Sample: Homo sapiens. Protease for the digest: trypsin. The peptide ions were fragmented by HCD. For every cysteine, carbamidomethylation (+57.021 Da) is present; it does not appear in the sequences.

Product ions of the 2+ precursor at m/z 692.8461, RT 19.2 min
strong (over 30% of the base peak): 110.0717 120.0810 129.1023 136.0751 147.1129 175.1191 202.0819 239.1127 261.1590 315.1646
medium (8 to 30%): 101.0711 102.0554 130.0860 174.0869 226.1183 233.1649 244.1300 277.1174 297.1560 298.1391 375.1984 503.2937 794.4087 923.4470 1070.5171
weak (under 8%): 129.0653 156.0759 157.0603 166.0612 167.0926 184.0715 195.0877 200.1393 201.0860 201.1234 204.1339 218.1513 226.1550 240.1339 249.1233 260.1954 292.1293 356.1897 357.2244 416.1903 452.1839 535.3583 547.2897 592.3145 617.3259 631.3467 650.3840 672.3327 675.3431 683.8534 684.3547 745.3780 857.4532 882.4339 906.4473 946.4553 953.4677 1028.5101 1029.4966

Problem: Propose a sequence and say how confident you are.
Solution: NSLFEYQKNNK
Confidence: 99%

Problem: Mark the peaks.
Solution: 147.1129 y1; 261.1590 y2; 375.1984 y3; 503.2937 y4; 631.3467 y5; 794.4087 y6; 923.4470 y7; 1070.5171 y8; 592.3145 y9²⁺; 202.0819 b2; 315.1646 b3; 129.1023 y1-H2O; 130.0860 y1-NH3; 244.1300 y2-NH3; 906.4473 y7-NH3; 184.0715 b2-H2O; 297.1560 b3-H2O; 298.1391 b3-NH3; 174.0869 a2; 683.8534 parent-H2O²⁺; 201.1234 SL internal; 249.1233 FE-CO internal; 277.1174 FE internal; 292.1293 YQ internal; 101.0711 immonium Q; 102.0554 immonium E; 120.0810 immonium F; 136.0751 immonium Y; 684.3547 parent-H2O²⁺ 13C

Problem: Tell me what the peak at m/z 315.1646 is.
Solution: m/z 315.1646 is identified as b3, representing the first 3 residues (NSL), charge 1+.

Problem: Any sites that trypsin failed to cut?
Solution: Missed sites: 1, after K8.

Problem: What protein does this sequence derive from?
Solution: Fibrinogen alpha chain (FGA, P02671), residues 90 to 100.